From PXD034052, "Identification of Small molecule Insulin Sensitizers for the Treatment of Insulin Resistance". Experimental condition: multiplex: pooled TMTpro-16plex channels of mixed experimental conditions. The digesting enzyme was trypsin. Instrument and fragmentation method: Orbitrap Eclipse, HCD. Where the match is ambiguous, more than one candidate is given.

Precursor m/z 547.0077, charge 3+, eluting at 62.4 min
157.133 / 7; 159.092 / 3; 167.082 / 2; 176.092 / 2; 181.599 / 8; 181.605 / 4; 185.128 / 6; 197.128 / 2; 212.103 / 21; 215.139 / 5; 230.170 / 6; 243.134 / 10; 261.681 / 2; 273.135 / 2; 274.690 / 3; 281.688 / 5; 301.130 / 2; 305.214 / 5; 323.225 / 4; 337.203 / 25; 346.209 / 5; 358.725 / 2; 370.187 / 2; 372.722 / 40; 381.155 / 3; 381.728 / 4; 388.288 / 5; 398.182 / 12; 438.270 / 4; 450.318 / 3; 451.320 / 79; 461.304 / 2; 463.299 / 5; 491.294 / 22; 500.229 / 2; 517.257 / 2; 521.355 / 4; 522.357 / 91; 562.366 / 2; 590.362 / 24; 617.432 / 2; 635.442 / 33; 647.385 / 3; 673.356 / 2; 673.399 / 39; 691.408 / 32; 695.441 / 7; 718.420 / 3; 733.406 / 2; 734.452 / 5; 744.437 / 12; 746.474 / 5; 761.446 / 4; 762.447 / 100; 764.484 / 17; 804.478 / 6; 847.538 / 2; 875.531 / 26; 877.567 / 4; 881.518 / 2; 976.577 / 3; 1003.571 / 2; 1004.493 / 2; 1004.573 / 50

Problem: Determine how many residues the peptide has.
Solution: 9 residues.

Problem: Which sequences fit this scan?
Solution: [+304.2071]-WVTALELAK[+304.2071], 0.99

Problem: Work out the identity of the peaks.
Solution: [(157.133, "internal AL-CO"), (159.092, "imm W"), (185.128, "internal AL"), (215.139, "internal LE-CO"), (243.134, "internal LE"), (261.681, "y2^2"), (305.214, "intact tag"), (451.320, "y1"), (463.299, "a1"), (491.294, "b1"), (522.357, "y2"), (562.366, "a2"), (590.362, "b2"), (617.432, "y3-H2O"), (635.442, "y3"), (673.399, "b3-H2O"), (691.408, "b3"), (734.452, "a4"), (744.437, "b4-H2O"), (746.474, "y4-H2O"), (762.447, "b4"), (764.484, "y4"), (847.538, "a5"), (875.531, "b5"), (877.567, "y5"), (976.577, "a6"), (1004.573, "b6")]

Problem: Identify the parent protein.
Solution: Oxysterol-binding protein 1 (Osbp, Q3B7Z2), residues 170 to 178.

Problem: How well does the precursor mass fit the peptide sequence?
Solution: Calc. m/z 547.0073, error +0.7 ppm.

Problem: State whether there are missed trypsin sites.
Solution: Missed cleavages: none.